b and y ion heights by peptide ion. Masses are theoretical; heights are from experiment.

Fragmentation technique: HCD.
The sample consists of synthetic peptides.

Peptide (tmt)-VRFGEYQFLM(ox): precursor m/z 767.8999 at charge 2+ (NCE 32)
166.053 290 y1
279.137 190 y2
329.239 20 b1
409.740 60 b5++
426.206 40 y3
485.340 20 b2
491.271 50 b6++
555.301 739 b7++
628.835 999 b8++
685.377 669 b9++
818.472 120 b5
981.536 80 b6
1109.594 290 b7
1256.662 230 b8
1369.747 80 b9

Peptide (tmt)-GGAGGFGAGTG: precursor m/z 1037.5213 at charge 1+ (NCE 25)
287.192 100 b1
344.213 80 b2
362.167 40 y5
415.250 380 b3
472.272 250 b4
509.235 20 y6
529.293 330 b5
623.278 30 y8
676.362 739 b6
733.383 390 b7
751.337 110 y10
804.420 999 b8
861.442 390 b9
962.489 609 b10

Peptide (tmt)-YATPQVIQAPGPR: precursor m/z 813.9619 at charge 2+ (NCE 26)
175.119 30 y1
272.172 20 y2
393.234 400 b1
426.246 170 y4
464.271 420 b2
497.283 90 y5
531.806 30 y10++
565.318 899 b3
582.330 20 y11++
625.342 70 y6
738.426 120 y7
790.430 100 b5
837.494 70 y8
889.498 130 b6
965.553 40 y9
1002.582 110 b7
1062.605 999 y10
1130.641 130 b8
1163.653 310 y11
1201.678 290 b9
1234.690 400 y12

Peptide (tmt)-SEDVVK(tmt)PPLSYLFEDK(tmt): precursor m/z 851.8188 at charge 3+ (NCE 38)
317.202 120 b1
376.276 759 y1
446.245 100 b2
491.303 180 y2
558.837 519 b6++
561.272 999 b3
607.363 120 b7++
620.345 160 y3
655.890 20 b8++
660.340 460 b4
670.869 10 y9++
712.432 90 b9++
719.395 80 y10++
755.948 130 b10++
759.409 350 b5
767.414 290 y4
837.479 70 b11++
880.498 180 y5
894.021 60 b12++
898.024 40 y11++
967.556 30 b13++
1043.561 110 y6
1116.667 160 b6
1130.593 180 y7
1213.719 20 b7
1243.677 50 y8
1340.730 120 y9
1437.783 280 y10

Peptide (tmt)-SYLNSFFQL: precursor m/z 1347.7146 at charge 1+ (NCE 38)
260.160 20 y2
317.202 819 b1
480.266 999 b2
593.350 559 b3
707.393 679 b4
794.425 450 b5
941.493 160 b6
1088.561 70 b7
1216.620 20 b8

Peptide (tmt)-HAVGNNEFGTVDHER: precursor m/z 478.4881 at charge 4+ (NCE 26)
175.119 130 y1
184.118 101 b1++
219.637 304 b2++
221.114 116 y3++
269.171 261 b3++
278.627 87 y4++
297.682 188 b4++
304.162 101 y2
328.162 145 y5++
354.703 319 b5++
367.229 579 b1
378.685 188 y6++
401.851 14 y10+++
407.196 405 y7++
411.725 579 b6++
438.266 984 b2
441.220 333 y3
476.246 999 b7++
480.730 579 y8++
491.895 29 y13+++
537.335 304 b3
545.252 188 y9++
549.780 130 b8++
556.247 579 y4
578.291 174 b9++
594.356 174 b4
602.273 246 y10++
628.815 58 b10++
655.316 348 y5
659.295 130 y11++
687.805 767 y12++
708.399 159 b5
737.339 72 y13++
756.363 174 y6
813.385 608 y7
822.442 29 b6
951.485 29 b7
960.453 275 y8
1089.496 29 y9

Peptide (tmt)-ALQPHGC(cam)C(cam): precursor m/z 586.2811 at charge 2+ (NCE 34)
179.048 280 y1
301.207 110 b1
339.079 140 y2
388.734 260 b5++
396.101 100 y3
414.291 230 b2
417.245 270 b6++
497.261 180 b7++
533.159 90 y4
542.350 999 b3
630.212 230 y5
639.403 50 b4
776.462 210 b5
833.483 60 b6
871.355 10 y7

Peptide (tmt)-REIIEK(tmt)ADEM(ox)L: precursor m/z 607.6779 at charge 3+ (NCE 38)
132.102 266 y1
193.639 133 b1++
258.161 400 b2++
279.137 133 y2
314.703 200 b3++
371.245 133 b4++
386.271 67 b1
435.766 333 b5++
614.395 200 b6++
649.913 133 b7++
707.427 999 b8++
771.948 533 b9++
870.525 67 b5

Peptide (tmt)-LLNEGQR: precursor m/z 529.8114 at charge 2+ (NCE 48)
175.119 939 y1
303.178 60 y2
343.254 999 b1
360.199 589 y3
456.338 500 b2
489.242 70 y4
570.381 509 b3
603.284 80 y5
699.424 110 b4
716.369 130 y6
756.445 70 b5

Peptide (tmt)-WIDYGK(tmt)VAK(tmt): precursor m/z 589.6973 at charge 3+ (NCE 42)
376.276 509 y1
416.250 819 b1
447.313 589 y2
452.323 70 y4++
480.834 200 y5++
529.334 250 b2
546.381 340 y3
562.366 999 y6++
611.355 240 b6++
619.879 290 y7++
644.361 869 b3
660.889 80 b7++
676.421 360 y8++
696.408 60 b8++
864.445 80 b5
960.661 80 y5
1123.724 50 y6
1238.751 50 y7
1351.835 20 y8

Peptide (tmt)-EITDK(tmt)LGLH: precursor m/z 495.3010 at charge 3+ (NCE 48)
156.077 999 y1
269.161 30 y2
326.182 10 y3
359.213 320 b1
472.297 170 b2
523.318 200 b5++
573.345 70 b3
579.860 50 b6++
608.371 70 b7++
688.371 500 b4

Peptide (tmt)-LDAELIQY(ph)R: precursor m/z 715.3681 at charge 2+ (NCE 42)
175.119 619 y1
343.254 310 b1
418.149 250 y2
458.281 669 b2
529.318 240 b3
546.207 110 y3
658.361 999 b4
771.445 639 b5
772.375 150 y5
884.529 140 b6
901.418 30 y6
972.455 380 y7
1012.588 50 b7
1087.482 110 y8

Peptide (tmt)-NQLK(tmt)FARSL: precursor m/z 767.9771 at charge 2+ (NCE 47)
219.134 60 y2
344.213 819 b1
375.235 80 y3
446.272 140 y4
471.810 130 b4++
472.272 999 b2
545.345 90 b5++
580.863 70 b6++
585.356 539 b3
593.341 100 y5
702.430 30 b8++
942.614 50 b4
950.598 100 y6
1063.682 30 y7
1191.741 30 y8